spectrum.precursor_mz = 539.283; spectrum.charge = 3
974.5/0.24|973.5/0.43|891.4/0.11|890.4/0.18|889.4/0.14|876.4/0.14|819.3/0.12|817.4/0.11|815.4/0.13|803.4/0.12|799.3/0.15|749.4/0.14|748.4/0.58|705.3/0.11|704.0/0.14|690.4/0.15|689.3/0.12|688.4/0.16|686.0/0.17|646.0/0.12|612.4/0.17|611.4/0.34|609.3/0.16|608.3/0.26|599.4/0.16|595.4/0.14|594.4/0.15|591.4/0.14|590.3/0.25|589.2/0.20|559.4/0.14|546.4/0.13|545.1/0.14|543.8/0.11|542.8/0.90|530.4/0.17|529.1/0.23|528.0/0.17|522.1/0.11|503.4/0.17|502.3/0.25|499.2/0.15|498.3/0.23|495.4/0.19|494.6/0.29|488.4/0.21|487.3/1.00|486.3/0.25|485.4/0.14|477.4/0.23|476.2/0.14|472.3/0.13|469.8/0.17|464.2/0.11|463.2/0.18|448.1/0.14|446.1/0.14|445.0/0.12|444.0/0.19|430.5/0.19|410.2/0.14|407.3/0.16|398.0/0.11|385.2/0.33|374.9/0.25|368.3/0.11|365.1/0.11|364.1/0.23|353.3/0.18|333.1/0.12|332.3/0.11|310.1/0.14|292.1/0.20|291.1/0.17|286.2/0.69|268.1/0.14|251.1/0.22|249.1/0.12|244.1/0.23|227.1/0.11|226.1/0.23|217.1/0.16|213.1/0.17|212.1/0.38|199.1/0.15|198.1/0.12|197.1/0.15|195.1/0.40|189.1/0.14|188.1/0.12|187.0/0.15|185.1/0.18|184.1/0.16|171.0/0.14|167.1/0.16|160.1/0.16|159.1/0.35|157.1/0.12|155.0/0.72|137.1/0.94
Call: NPNTSEPQHLLVMK(+8)
Estimated confidence: 99%
Next best: n/a
Mods: a heavy SILAC label on K14; Formula: C63[13C]6H114N18[15N]2O22S; Matched intensity: 33%; Bond coverage: 10 of 13; Protein match: Sodium/potassium-transporting ATPase subunit alpha-1 (ATP1A1, P05023); Protein positions: 495-508; Protein's organism: Homo sapiens; Observed mass: 1614.827 Da; Order taken from the database: N1-P2, T4-E6
Peak identities: 487.3 [y8++], 137.1 [y1-H2O], 155.0 [y1], 286.2 [y2], 748.4 [y6], 973.5 [y8], 195.1 [b2-NH3], 212.1 [b2], 611.4 [y5], 385.2 [y3], 974.5 [y8 iso1], 498.3 [y4], 612.4 [y5 iso1], 184.1 [a2], 876.4 [y7], 749.4 [y6 iso1], 646.0 [y11++]

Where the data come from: The sample analysed here came from Homo sapiens. Which instrument? Orbitrap Fusion. MS2 resolution: low (0.5 m/z tolerance).